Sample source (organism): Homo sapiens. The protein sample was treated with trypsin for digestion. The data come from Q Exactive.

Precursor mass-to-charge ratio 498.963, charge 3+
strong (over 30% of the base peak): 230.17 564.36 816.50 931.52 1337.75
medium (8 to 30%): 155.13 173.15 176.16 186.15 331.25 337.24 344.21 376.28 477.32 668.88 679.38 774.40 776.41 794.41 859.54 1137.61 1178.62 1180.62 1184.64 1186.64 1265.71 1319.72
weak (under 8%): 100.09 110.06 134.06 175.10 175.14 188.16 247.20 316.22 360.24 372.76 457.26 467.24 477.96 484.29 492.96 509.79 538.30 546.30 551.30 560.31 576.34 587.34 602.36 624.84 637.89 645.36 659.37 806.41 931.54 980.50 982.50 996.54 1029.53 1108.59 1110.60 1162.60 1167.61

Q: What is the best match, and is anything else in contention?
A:
#1 (tmt)-NK(tmt)DDSTK(tmt): 99%

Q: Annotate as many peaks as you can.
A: 230.17 (whole tag) | 316.22 (a1) | 344.21 (b1) | 376.28 (y1) | 457.26 (b4-18^2) | 477.32 (y2) | 492.96 (prec-18^3) | 509.79 (b5^2) | 551.30 (b6-18^2) | 560.31 (b6^2) | 564.36 (y3) | 576.34 (y6^2) | 679.38 (y4) | 776.41 (y5-18) | 794.41 (y5) | 816.50 (b3) | 931.52 (b4)

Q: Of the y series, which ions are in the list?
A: y1, y2, y3, y4, y5 and y6.

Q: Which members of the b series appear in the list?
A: b1, b3, b4, b5 and b6.

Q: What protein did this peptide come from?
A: Prefoldin subunit 3 (VBP1, P61758), residues 188 to 194.